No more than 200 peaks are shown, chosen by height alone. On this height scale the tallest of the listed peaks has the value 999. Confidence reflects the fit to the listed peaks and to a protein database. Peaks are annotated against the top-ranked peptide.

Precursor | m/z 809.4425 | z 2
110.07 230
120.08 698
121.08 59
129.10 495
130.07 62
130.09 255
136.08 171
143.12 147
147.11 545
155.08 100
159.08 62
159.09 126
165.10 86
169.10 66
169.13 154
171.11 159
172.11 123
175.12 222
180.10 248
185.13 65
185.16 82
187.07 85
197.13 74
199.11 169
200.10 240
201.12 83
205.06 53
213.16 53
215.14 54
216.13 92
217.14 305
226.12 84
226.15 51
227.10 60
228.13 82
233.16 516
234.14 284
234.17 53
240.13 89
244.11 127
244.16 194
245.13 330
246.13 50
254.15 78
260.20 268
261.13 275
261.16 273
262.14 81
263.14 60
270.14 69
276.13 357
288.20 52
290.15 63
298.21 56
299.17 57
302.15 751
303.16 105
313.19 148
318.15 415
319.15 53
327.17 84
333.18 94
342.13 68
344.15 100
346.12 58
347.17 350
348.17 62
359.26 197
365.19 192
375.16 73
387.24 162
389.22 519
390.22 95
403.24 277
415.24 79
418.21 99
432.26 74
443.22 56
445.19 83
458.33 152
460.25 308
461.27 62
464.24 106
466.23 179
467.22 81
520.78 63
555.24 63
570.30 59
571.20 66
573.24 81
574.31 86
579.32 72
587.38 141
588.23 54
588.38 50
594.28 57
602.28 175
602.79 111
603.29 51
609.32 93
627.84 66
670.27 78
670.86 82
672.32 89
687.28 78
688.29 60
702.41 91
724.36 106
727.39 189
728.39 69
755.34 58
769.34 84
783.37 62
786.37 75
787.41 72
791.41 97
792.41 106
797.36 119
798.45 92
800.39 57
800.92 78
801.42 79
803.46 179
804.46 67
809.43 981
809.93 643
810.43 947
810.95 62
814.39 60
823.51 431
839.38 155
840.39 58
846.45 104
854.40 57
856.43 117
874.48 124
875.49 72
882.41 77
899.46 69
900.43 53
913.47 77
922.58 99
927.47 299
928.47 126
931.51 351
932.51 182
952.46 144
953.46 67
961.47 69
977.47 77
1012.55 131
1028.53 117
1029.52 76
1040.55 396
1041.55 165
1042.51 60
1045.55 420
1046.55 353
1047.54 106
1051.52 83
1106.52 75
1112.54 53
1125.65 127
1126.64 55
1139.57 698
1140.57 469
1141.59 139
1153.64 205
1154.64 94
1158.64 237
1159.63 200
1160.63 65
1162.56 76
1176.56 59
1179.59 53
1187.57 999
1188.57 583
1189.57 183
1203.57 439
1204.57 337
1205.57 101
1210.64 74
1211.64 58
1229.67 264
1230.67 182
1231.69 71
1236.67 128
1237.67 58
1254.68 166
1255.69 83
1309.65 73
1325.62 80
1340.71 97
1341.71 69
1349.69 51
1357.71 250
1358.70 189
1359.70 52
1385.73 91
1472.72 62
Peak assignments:
147.11: y1 +K
260.20: y2 +L
359.26: y3 +V
458.33: y4 +V
587.38: y5 +E
803.46: y7 +TD
874.48: y8 +A
931.51: y9 +G
1045.55: y10 +N
1158.64: y11 +L
1229.67: y12 +A
261.16: b2 +IF
389.22: b3 +Q
460.25: b4 +A
129.10: y1-H2O
130.09: y1-NH3
1028.53: y10-NH3
670.86: y13-NH3^2+
899.46: b9-NH3
233.16: a2
432.26: a4
299.17: int ALN
313.19: int QAL
346.12: int TDE
347.17: int FQA
445.19: int TDEV
120.08: imm. F
121.08: imm. F M+1
234.17: a2 M+1
348.17: int FQA M+1
390.22: b3 M+1
804.46: y7 M+1
875.49: y8 M+1
932.51: y9 M+1
1159.63: y11 M+1
1160.63: y11 M+2
1230.67: y12 M+1
Best candidate: IFQALNGATDEVVLK
Probability: 0.99
Modified residues: none
Elemental formula: C73H120N18O23
Calculated mass: 1616.8774 Da
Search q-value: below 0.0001
Source protein: Procollagen-lysine,2-oxoglutarate 5-dioxygenase 2 (Plod2, Q9R0B9)
Position in protein: 218-232
Organism: Mus musculus
Neutral mass: 1616.870 Da
Order not shown by the fragments: I1-F2, T9-D10

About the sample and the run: The sample material stems from Mus musculus. Proteins were proteolysed with trypsin. Tandem mass spectra were obtained on Orbitrap Exploris 480 by means of HCD fragmentation.